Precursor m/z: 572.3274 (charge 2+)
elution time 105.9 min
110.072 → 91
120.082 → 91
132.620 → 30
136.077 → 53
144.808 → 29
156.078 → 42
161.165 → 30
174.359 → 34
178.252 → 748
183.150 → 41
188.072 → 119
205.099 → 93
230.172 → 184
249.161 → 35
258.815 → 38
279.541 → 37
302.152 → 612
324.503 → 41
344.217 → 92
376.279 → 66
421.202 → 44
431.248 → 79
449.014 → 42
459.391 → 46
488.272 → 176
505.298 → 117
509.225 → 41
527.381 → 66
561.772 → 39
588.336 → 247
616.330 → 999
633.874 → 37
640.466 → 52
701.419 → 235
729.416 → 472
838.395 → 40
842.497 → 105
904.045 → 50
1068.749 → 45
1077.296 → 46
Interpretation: [+229.1629]-NSGQIIPW, probability 99%
Theoretical neutral mass: 1142.6287 Da
Share of listed intensity explained: 60%
Source protein: 4Fe-4S ferredoxin iron-sulfur binding domain protein (Dhaf_0675, B8FVV4)
Position in protein: 224-231
Taxon: Desulfitobacterium hafniense
Measured neutral mass: 1142.640 Da
Peptide ends: one end was not made by the enzyme
Ions assigned:
- 205.099: y1
- 230.172: whole tag
- 302.152: y2
- 344.217: b1
- 431.248: b2
- 488.272: b3
- 588.336: a4
- 616.330: b4
- 701.419: a5
- 729.416: b5
- 842.497: b6

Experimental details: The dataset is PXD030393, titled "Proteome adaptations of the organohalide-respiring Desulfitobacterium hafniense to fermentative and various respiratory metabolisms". Biological source: Desulfitobacterium hafniense DCB-2. Recorded for this sample: strain: DCB-2; material: cells; extract: OFF-Gel peptide fraction; fraction: 04. Proteolysis was carried out with trypsin. Instrument: Orbitrap Fusion Lumos; fragmentation: HCD.